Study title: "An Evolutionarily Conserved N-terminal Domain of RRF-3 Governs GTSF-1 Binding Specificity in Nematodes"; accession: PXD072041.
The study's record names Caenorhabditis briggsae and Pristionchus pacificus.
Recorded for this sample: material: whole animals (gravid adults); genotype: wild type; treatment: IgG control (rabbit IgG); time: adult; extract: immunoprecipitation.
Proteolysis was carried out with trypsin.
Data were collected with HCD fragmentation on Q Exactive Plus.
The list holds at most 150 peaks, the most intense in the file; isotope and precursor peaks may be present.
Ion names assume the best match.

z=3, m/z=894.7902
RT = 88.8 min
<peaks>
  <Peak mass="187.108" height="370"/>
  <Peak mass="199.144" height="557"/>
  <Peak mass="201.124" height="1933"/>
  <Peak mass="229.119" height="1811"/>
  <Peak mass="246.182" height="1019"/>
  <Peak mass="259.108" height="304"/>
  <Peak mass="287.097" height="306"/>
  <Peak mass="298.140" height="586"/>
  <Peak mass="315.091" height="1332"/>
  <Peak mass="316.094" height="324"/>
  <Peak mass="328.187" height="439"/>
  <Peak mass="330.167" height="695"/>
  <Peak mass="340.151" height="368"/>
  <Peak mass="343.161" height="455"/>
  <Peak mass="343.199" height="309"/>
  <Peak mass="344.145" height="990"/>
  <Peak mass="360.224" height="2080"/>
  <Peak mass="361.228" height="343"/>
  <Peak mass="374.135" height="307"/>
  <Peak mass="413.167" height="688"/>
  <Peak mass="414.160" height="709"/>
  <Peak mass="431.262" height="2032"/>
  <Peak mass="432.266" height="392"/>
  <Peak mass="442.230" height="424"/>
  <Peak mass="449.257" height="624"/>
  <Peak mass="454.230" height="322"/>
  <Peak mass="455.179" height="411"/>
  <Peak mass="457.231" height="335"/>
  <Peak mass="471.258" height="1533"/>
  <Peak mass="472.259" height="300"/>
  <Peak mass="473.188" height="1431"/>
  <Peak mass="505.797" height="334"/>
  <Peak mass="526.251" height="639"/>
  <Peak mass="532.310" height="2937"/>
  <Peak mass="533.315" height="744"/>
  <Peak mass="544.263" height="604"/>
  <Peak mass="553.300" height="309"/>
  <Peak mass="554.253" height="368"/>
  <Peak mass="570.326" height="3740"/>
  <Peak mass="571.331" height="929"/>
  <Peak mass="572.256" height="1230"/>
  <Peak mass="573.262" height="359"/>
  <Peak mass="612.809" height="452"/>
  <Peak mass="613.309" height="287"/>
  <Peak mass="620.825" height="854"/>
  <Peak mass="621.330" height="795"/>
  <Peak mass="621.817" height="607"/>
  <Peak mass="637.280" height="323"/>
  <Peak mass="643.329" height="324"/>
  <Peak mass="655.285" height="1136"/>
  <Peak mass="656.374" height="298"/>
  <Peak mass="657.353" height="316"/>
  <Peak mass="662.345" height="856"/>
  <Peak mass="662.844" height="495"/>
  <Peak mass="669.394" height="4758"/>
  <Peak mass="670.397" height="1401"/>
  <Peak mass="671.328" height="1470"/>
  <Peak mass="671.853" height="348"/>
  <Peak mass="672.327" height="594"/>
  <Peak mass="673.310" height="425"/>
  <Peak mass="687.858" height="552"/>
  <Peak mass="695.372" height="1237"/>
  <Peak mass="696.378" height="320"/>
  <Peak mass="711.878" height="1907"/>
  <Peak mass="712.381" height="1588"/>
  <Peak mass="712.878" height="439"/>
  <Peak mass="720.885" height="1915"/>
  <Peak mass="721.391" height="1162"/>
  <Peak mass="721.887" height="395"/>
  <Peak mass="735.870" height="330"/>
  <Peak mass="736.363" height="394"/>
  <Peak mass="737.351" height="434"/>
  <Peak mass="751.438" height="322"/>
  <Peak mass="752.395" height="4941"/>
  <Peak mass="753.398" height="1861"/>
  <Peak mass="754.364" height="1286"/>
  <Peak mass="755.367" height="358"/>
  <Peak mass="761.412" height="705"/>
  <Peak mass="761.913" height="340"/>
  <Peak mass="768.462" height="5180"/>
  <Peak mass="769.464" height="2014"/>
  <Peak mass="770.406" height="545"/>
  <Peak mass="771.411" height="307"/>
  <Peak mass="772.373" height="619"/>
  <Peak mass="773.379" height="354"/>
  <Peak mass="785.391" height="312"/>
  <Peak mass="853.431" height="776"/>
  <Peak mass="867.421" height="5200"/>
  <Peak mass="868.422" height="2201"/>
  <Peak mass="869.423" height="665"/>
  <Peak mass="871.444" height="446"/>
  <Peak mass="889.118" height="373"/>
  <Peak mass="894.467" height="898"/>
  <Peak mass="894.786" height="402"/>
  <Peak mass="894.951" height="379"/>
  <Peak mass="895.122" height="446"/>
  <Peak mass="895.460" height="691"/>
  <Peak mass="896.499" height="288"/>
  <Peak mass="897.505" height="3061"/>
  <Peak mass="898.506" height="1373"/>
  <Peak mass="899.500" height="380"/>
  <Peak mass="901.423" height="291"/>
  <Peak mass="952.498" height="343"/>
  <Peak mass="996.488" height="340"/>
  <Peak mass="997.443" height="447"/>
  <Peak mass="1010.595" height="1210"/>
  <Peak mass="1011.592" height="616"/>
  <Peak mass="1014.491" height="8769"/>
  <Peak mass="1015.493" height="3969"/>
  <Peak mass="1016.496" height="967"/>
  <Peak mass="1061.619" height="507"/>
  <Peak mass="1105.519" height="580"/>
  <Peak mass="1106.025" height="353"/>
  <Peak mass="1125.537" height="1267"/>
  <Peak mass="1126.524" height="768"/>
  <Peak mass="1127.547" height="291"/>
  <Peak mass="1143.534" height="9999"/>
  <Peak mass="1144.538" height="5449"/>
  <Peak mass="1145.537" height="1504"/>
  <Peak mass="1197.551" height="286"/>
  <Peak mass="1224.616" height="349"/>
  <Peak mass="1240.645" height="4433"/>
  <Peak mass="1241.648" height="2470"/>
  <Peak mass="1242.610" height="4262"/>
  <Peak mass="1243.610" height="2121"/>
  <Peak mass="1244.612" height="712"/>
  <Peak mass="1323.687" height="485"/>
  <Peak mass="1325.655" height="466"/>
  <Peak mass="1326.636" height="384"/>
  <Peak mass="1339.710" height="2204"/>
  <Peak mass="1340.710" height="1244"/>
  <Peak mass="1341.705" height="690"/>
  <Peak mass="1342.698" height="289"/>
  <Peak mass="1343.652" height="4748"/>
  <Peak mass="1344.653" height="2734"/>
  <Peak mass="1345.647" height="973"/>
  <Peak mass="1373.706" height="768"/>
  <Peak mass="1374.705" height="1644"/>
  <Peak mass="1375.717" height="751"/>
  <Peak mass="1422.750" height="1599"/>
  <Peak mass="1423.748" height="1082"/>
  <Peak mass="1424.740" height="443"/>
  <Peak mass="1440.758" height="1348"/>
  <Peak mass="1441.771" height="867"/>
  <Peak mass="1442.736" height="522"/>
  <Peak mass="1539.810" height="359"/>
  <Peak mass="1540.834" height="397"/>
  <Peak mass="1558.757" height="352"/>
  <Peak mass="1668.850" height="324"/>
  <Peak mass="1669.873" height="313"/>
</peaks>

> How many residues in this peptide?
The peptide has 24 residues.

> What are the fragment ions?
* 246.182 = y2 +VK
* 360.224 = y3 +N
* 431.262 = y4 +A
* 532.310 = y5 +T
* 695.372 = y6 +Y
* 752.395 = y7 +G
* 867.421 = y8 +D
* 1014.491 = y9 +F
* 1143.534 = y10 +E
* 1242.610 = y11 +V
* 1343.652 = y12 +T
* 471.258 = b4
* 570.326 = b5 +V
* 669.394 = b6 +V
* 768.462 = b7 +V
* 897.505 = b8 +E
* 449.257 = b8++
* 1010.595 = b9 +L
* 505.797 = b9++
* 1240.645 = b11 +DD
* 620.825 = b11++
* 1339.710 = b12 +V
* 1440.758 = b13 +T
* 720.885 = b13++
* 343.199 = y3-NH3
* 996.488 = y9-H2O
* 454.230 = b4-NH3
* 553.300 = b5-NH3
* 751.438 = b7-NH3
* 1422.750 = b13-H2O
* 711.878 = b13-H2O++
* 761.412 = b14-H2O++
* 889.118 = p-NH3+++
* 894.786 = p+++
* 199.144 = int(VV)
* 201.124 = int(VT)
* 229.119 = int(EV)
* 328.187 = int(EVV)
* 330.167 = int(TVE)
* 343.161 = int(NEV)
* 344.145 = int(LDD)
* 442.230 = int(NEVV)
* 457.231 = int(VELD)
* 473.188 = int(ELDD)
* 361.228 = y3 iso1
* 432.266 = y4 iso1
* 472.259 = b4 iso1
* 533.315 = y5 iso1
* 571.331 = b5 iso1
* 621.330 = b11++ iso1
* 670.397 = b6 iso1
* 696.378 = y6 iso1
* 712.381 = b13-H2O++ iso1
* 712.878 = b13-H2O++ iso2
* 721.391 = b13++ iso1
* 721.887 = b13++ iso2
* 753.398 = y7 iso1
* 761.913 = b14-H2O++ iso1
* 769.464 = b7 iso1
* 868.422 = y8 iso1
* 869.423 = y8 iso2
* 895.122 = p+++ iso1
* 895.460 = p+++ iso2
* 898.506 = b8 iso1
* 1011.592 = b9 iso1
* 1015.493 = y9 iso1
* 1016.496 = y9 iso2
* 1144.538 = y10 iso1
* 1145.537 = y10 iso2
* 1241.648 = b11 iso1
* 1243.610 = y11 iso1
* 1244.612 = y11 iso2
* 1340.710 = b12 iso1
* 1341.705 = b12 iso2
* 1342.698 = b12 iso3
* 1344.653 = y12 iso1
* 1345.647 = y12 iso2
* 1423.748 = b13-H2O iso1
* 1424.740 = b13-H2O iso2
* 1441.771 = b13 iso1

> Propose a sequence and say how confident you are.
KNEVVVVELDDVTVEFDGYTANVK (confidence 0.99)

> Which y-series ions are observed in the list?
y2, y3, y4, y5, y6, y7, y8, y9, y10, y11 and y12.